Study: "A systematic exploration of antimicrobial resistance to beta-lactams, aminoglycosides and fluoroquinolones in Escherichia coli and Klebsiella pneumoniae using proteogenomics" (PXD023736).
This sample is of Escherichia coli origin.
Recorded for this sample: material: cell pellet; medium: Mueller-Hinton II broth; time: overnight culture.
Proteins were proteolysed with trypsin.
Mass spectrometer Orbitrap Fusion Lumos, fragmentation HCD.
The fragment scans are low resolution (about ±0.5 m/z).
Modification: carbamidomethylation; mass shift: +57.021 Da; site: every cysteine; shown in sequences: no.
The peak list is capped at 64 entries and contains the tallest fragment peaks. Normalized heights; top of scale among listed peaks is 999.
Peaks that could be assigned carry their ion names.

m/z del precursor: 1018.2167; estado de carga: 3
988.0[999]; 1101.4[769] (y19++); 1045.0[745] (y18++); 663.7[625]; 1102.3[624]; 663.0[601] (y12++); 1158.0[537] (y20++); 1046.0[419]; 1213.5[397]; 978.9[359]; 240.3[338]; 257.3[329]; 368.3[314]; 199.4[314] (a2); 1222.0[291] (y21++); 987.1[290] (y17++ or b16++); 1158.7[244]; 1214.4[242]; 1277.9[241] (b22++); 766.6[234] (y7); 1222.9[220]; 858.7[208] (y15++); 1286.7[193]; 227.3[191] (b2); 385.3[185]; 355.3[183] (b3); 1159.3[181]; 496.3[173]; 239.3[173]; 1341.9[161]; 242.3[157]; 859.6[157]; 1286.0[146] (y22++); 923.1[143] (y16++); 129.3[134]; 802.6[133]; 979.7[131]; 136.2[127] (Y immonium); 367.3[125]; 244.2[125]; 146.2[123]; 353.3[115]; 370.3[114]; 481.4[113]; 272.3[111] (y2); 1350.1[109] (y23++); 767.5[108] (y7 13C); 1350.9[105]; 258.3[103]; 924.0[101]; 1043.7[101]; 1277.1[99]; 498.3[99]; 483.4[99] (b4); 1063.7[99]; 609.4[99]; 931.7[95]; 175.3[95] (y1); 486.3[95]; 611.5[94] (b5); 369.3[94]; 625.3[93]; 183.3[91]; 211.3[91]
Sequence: LLQQQQIIDQELYDMLSARPLGVQPR
Confidence in the match: 99%
Lower-ranked matches: -
Mods: none; Molecular formula: C134H222N38O41S; Precursor mass error: +3.5 ppm; Intensity explained: 39%; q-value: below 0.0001; Observed mass: 3051.628 Da; Residues whose order the peaks leave open: D9-Q10, L12-D14, M15-R19, P20-G22, V23-Q24